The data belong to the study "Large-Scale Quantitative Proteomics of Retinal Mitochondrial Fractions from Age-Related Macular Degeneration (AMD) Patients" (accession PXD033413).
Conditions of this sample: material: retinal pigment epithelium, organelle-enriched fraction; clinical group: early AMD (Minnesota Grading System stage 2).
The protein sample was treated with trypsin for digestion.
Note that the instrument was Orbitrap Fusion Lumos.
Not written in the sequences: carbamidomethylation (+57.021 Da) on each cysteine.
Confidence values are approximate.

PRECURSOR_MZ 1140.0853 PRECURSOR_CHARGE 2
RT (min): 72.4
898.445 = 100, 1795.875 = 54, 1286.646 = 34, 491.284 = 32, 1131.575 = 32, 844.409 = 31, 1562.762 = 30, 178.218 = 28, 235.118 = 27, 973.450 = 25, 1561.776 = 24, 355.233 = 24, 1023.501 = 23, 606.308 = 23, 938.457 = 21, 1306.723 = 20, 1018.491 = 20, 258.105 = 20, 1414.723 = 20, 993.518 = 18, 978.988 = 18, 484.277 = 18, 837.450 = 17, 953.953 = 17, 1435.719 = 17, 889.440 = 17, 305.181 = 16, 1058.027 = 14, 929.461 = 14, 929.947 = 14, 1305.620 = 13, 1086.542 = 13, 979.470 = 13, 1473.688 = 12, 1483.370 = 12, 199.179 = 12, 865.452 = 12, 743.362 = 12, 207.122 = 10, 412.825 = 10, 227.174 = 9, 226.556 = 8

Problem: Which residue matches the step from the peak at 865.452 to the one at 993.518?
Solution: The difference is 128.066, which corresponds to glutamine (Q), residue mass 128.059.

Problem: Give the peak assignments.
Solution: y3 = 305.181; y5 = 491.284; y6 = 606.308; y7 = 743.362; y8 = 844.409; y9 = 973.450; y10 = 1086.542; y12 = 1286.646; y13 = 1414.723; y14 = 1561.776; y16 = 1795.875; y16^2+ = 898.445; b2 = 227.174; b3 = 355.233; b4 = 484.277; b7 = 865.452; b8 = 993.518; b11 = 1306.723; b16^2+ = 938.457; b18^2+ = 1023.501; y16-H2O^2+ = 889.440; y17-H2O^2+ = 953.953; y18-NH3^2+ = 1018.491; b16-H2O^2+ = 929.461; b16-NH3^2+ = 929.947; b17-H2O^2+ = 978.988; b17-NH3^2+ = 979.470; b19-H2O^2+ = 1058.027; a2 = 199.179; p-NH3^2+ = 1131.575; internal PH-CO = 207.122; internal PH = 235.118; internal QE = 258.105

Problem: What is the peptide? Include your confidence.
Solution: ILQEPHFQSLLETHDSVASK
Est. probability: 99%

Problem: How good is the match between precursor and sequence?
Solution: Calculated m/z 1140.0870 implies an error of -1.5 ppm.